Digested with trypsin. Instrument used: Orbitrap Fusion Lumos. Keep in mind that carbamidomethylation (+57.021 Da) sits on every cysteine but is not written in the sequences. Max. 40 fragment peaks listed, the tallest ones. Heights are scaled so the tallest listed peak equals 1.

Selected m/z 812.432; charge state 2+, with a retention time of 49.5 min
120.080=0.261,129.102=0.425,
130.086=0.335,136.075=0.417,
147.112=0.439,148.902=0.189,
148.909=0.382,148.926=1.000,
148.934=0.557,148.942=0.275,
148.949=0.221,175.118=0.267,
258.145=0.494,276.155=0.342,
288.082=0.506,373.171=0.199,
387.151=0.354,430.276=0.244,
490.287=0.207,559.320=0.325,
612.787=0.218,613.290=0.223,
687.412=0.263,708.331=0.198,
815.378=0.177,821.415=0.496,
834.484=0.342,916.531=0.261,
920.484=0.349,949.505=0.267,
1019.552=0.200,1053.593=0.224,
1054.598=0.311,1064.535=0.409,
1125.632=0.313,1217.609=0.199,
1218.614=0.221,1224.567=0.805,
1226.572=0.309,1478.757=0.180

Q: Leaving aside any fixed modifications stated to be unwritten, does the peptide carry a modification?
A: Modifications to report: none.

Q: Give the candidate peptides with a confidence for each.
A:
1) GAEELAHLVVDTIEK (prob. 99%)

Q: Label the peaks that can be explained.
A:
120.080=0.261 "?",129.102=0.425 "y(1)-H2O",
130.086=0.335 "y(1)-NH3",136.075=0.417 "?",
147.112=0.439 "y(1)",148.902=0.189 "?",
148.909=0.382 "?",148.926=1.000 "?",
148.934=0.557 "?",148.942=0.275 "?",
148.949=0.221 "?",175.118=0.267 "?",
258.145=0.494 "y(2)-H2O",276.155=0.342 "y(2)",
288.082=0.506 "?",373.171=0.199 "?",
387.151=0.354 "b(4)",430.276=0.244 "?",
490.287=0.207 "y(4)",559.320=0.325 "?",
612.787=0.218 "?",613.290=0.223 "?",
687.412=0.263 "?",708.331=0.198 "b(7)",
815.378=0.177 "?",821.415=0.496 "b(8)",
834.484=0.342 "?",916.531=0.261 "y(8)",
920.484=0.349 "b(9)",949.505=0.267 "?",
1019.552=0.200 "b(10)",1053.593=0.224 "y(9)",
1054.598=0.311 "?",1064.535=0.409 "?",
1125.632=0.313 "?",1217.609=0.199 "b(12)-H2O",
1218.614=0.221 "b(12)-H2O isotope",1224.567=0.805 "?",
1226.572=0.309 "?",1478.757=0.180 "?"